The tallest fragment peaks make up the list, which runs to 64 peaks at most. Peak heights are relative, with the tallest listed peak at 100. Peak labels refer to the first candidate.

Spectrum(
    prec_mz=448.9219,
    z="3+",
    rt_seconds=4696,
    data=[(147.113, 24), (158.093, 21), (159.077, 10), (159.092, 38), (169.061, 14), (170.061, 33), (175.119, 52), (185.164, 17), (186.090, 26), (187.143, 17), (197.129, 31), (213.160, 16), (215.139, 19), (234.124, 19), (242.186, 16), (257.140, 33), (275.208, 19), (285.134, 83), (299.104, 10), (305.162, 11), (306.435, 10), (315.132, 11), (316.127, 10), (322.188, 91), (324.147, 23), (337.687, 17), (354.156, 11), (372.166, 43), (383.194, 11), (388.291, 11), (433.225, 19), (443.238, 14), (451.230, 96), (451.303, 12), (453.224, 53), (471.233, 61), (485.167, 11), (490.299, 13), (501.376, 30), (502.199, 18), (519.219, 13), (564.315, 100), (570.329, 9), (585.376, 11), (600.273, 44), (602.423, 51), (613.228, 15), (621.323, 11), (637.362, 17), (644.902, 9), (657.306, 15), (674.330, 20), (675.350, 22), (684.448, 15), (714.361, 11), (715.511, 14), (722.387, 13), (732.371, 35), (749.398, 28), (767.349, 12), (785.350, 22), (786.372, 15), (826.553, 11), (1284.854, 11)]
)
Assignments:
- 602.423: y5
- 159.092: immonium W
- 501.376: y4
- 147.113: y1
- 275.208: y2
- 502.199: b4
- 613.228: b5-NH3
- 443.238: prec-NH3(3+)
- 715.511: y6
- 826.553: y7-NH3
- 388.291: y3
- 316.127: b2
Candidates, best first:
- WEDAQITLLKK (99%)
Modified residues: none
Calculated monoisotopic mass: 1343.7449 Da
Precursor error: -0.8 ppm
Share of listed intensity explained: 16%
Protein's organism: Mus musculus
Precursor neutral mass: 1343.744 Da

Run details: The sample comes from Mus musculus. Protease for the digest: trypsin. Recorded with HCD fragmentation (instrument: Orbitrap Exploris 480).